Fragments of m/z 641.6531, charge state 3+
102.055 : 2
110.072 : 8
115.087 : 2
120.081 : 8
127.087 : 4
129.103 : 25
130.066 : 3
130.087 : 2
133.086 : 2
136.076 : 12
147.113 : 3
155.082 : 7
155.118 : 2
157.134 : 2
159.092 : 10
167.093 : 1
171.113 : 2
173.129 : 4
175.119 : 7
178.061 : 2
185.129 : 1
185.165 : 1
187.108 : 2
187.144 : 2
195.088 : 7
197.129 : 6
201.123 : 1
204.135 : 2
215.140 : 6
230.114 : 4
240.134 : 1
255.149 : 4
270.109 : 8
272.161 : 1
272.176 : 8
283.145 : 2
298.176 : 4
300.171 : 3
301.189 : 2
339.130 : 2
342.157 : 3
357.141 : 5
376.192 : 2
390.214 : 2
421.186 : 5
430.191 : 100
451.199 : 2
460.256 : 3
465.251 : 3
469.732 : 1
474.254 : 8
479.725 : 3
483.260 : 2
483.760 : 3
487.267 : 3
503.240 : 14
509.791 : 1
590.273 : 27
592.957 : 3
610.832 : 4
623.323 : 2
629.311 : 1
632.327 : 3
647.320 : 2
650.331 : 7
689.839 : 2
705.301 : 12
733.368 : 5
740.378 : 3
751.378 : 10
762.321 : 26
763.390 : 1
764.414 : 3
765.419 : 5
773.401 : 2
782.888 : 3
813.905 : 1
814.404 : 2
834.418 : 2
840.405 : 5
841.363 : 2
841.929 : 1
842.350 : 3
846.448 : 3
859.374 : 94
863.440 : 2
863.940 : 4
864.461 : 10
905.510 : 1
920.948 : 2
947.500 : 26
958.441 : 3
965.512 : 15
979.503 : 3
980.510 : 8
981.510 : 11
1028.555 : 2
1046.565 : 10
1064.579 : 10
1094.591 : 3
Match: KATWYTLTVPGDSPC[Carbamidomethyl]AR - 0.99
PTMs: carbamidomethylation on C15
Elemental formula: C85H131N23O26S
Monoisotopic mass: 1921.9356 Da
Error: +1.0 ppm
Explained intensity: 71%
Bonds covered: 12 of 16
Taxon: Homo sapiens
Residues whose order the peaks leave open: K1-T3, P14-A16
Peak identities: y8++ = 430.19, y8+ = 859.37, y5+ = 590.27, b8-H2O+ = 947.50, y7+ = 762.32, b8+ = 965.51, y4+ = 503.24, Imm-Y = 136.08, y6+ = 705.30, b9-H2O+ = 1046.57, b9+ = 1064.58, b7+ = 864.46, Imm-W = 159.09, b6+ = 751.38, int PGD = 270.11, b8-H2O++ = 474.25, y1+ = 175.12, int PG = 155.08, b5+ = 650.33, int VP = 197.13, int TL = 215.14, int PGDS = 357.14, b6-H2O+ = 733.37, y8-H2O++ = 421.19, int TV-CO = 173.13, int PG-CO = 127.09, int TVP = 298.18, b7-H2O+ = 846.45, b8++ iso1 = 483.76, b4+ = 487.27, y8-NH3+ = 842.35, y9++ = 479.73, y9+ = 958.44, int TWY = 451.20, y8-H2O+ = 841.36, b8++ = 483.26, b6++ = 376.19, int TL-CO = 187.14, b3+ = 301.19, int TV = 201.12

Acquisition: The biological material was derived from Homo sapiens. Sample conditions: strain: K562; material: cytoplasmic fraction; extract: total protein; method: nanoLC-MS/MS Q Exactive Plus, data-dependent. Proteins were digested with trypsin. Ion dissociation was performed by HCD.